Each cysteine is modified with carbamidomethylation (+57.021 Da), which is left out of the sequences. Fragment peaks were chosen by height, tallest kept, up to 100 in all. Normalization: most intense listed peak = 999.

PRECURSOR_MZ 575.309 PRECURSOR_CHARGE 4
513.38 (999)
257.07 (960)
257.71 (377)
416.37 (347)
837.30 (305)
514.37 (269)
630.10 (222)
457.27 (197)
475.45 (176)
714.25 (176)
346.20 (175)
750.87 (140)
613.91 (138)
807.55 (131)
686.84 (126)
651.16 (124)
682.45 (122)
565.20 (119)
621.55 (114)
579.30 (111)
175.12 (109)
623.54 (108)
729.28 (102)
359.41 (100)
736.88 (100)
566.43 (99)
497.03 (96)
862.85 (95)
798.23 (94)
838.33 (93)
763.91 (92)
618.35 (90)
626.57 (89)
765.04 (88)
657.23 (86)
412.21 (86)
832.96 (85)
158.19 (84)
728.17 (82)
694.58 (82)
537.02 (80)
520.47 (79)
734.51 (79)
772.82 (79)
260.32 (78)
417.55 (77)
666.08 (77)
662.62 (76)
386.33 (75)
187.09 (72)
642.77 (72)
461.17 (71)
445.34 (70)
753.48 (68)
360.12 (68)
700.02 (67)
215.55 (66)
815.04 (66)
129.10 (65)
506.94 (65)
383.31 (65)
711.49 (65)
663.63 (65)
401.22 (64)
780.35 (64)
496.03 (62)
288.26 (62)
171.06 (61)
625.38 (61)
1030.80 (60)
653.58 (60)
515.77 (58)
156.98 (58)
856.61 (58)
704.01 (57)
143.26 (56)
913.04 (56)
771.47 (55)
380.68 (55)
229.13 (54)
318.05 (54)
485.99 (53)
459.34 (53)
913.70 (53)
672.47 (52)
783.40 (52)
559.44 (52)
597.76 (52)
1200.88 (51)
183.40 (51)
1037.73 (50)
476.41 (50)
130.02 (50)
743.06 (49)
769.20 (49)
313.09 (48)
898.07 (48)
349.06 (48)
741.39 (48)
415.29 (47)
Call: MDVVEKDGRVEITAELPGLAR
Reliability: very strong, 99%
PTMs: none | Elemental formula: C98H168N28O33S | Matched intensity: 40% | Cleavages seen: 12 of 20 | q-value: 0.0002 | Observed mass: 2297.207 Da | Order not fixed by the main ion series: M1-V3, K6-V10, A14-E15, L19-A20
Explained peaks: 175.12 = y1; 359.41 = y3; 416.37 = y4; 513.38 = y5; 257.07 = y5^2+; 626.57 = y6; 862.85 = y16^2+; 346.20 = b3; 445.34 = b4; 565.20 = b10^2+; 630.10 = b11^2+; 686.84 = b12^2+; 736.88 = b13^2+; 837.30 = b15^2+; 158.19 = y1-NH3; 728.17 = b13-H2O^2+; 417.55 = y4 isotope; 514.37 = y5 isotope

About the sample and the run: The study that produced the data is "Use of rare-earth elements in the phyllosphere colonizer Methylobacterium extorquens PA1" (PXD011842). organism=Methylorubrum extorquens PA1. Sample details: strain: PA1; material: bacterial cells. enzyme=trypsin. Mass spectrometer: Orbitrap Fusion. Fragmentation method: HCD. Fragment m/z values are accurate only to about 0.5.